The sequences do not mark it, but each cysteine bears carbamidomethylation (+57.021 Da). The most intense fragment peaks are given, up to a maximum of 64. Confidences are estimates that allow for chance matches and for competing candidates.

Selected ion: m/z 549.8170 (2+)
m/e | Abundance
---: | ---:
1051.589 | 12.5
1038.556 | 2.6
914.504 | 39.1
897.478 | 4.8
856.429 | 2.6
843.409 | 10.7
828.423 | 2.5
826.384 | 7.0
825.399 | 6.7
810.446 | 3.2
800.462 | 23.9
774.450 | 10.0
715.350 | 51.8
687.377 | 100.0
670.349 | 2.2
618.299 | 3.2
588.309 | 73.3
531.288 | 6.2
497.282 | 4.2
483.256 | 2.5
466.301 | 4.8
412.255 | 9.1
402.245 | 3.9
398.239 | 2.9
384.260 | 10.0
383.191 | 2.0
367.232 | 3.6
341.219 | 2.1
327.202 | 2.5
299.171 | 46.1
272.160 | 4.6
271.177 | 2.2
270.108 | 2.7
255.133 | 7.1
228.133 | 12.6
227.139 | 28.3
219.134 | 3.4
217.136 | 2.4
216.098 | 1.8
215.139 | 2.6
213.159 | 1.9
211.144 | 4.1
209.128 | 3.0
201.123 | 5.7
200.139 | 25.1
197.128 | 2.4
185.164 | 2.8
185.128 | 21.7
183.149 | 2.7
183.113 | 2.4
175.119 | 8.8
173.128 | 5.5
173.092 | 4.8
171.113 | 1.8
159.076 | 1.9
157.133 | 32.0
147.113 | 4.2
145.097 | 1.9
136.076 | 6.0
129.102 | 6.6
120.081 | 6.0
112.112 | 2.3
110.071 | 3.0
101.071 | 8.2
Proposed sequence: ALNIVGENLR
Certainty: high
Molecular formula: C47H83N15O15
Error: +0.1 ppm
Precursor neutral mass: 1097.619 Da
Order taken from the database: A1-L2, N8-L9
Ion assignments: a2 = 157.133 | y1 = 175.119 | b2 = 185.128 | int IV-28 = 185.164 | int LN-28 = 200.139 | int IV = 213.159 | int LN = 228.133 | a3 = 271.177 | b3 = 299.171 | int NIV = 327.202 | int LNI = 341.219 | a4 = 384.260 | y3 = 402.245 | b4 = 412.255 | y4 = 531.288 | y5 = 588.309 | y6-17 = 670.349 | y6 = 687.377 | y7 = 800.462 | y8-17 = 897.478 | y8 = 914.504

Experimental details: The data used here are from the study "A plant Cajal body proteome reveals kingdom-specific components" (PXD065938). The specimen is from Nicotiana benthamiana. Protein digestion was performed with trypsin. Fragment peaks have been charge-reduced to 1+ wherever their charge could be determined.